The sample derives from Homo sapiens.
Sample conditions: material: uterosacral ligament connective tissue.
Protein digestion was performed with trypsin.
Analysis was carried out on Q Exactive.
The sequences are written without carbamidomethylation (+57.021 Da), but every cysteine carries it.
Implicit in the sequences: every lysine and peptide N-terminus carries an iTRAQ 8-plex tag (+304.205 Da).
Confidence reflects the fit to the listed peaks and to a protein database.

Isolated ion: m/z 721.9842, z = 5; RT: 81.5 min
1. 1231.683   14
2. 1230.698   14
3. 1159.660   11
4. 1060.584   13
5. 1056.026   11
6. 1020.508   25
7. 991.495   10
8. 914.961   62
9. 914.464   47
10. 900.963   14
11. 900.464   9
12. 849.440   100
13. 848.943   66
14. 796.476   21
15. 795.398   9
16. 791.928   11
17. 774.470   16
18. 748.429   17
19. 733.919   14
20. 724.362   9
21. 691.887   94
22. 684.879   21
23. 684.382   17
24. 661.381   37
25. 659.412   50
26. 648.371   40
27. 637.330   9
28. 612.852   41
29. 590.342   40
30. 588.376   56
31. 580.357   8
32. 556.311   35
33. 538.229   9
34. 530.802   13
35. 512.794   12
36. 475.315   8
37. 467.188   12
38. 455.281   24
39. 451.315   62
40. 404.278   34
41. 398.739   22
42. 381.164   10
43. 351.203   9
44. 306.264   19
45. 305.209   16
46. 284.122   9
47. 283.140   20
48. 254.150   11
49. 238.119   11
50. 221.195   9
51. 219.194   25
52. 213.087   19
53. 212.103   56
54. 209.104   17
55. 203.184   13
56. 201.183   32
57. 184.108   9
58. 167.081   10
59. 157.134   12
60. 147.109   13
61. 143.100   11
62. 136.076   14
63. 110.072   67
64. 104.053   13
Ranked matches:
1. VADALTNAVAHVDDMPNALSALSDLHAHK picked at isotope +1: 45%
2. VADALTNAVAHVDDMPN(+0.98)ALSALSDLHAHK: 40%
3. anything else: 15%
Source protein: Hemoglobin subunit alpha (HBA1, P69905)
Species: Homo sapiens
Precursor neutral mass: 3604.885 Da (M+1 peak)
Fragment annotation, assuming the first: [(451.315, "y1"), (588.376, "y2"), (659.412, "y3"), (796.476, "y4"), (398.739, "y4(2+)"), (455.281, "y5(2+)"), (512.794, "y6(2+)"), (556.311, "y7(2+)"), (612.852, "y8(2+)"), (648.371, "y9(2+)"), (691.887, "y10(2+)"), (748.429, "y11(2+)"), (404.278, "b1"), (475.315, "b2"), (590.342, "b3"), (661.381, "b4"), (774.470, "b5"), (1060.584, "b8"), (1159.660, "b9"), (1230.698, "b10"), (684.382, "b11(2+)"), (733.919, "b12(2+)"), (848.943, "b14(2+)"), (914.464, "b15(2+)"), (184.108, "internal PN-CO"), (209.104, "internal AH"), (212.103, "internal PN"), (283.140, "internal PNA"), (467.188, "internal HVDD"), (104.053, "imm(M)"), (110.072, "imm(H)"), (305.209, "tag ion"), (684.879, "b11(2+) isotope"), (849.440, "b14(2+) isotope"), (914.961, "b15(2+) isotope")]